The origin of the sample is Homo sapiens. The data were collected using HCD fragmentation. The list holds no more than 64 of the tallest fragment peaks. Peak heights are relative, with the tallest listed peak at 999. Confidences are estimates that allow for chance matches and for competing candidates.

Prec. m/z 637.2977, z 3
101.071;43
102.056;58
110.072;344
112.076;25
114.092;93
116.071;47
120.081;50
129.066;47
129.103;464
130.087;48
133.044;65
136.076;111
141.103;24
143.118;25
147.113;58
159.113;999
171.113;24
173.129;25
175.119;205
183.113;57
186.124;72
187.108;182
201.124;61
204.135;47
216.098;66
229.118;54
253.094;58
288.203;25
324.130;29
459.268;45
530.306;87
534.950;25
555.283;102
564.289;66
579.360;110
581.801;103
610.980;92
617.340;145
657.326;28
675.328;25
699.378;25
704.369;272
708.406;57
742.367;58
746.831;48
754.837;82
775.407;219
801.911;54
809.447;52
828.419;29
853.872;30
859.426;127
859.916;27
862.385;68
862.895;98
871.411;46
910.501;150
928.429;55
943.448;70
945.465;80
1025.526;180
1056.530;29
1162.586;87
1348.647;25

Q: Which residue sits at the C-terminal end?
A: Arginine (R)

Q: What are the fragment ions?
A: 102.056 is E immonium, 110.072 is H immonium, 133.044 is C(cam) immonium, 136.076 is Y immonium, 159.113 is a2, 173.129 is int(VT-CO), 175.119 is y1, 183.113 is int(VT-H2O), 187.108 is b2, 201.124 is int(VT), 216.098 is int(TN), 253.094 is int(HD), 288.203 is y2, 324.130 is int(GEH), 579.360 is y4, 581.801 is y9++, 708.406 is y5, 754.837 is y12++, 809.447 is y6, 853.872 is y14-NH3++, 862.385 is y14++, 910.501 is y7, 1025.526 is y8, 1162.586 is y9, 1348.647 is y11

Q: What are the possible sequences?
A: SVTNC[+57.0215]GEHDTTEYKLR
Match probability: 0.99

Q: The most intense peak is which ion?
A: The annotation at m/z 159.113 is a2, which stands for the first 2 residues (SV), charge 1+, minus CO.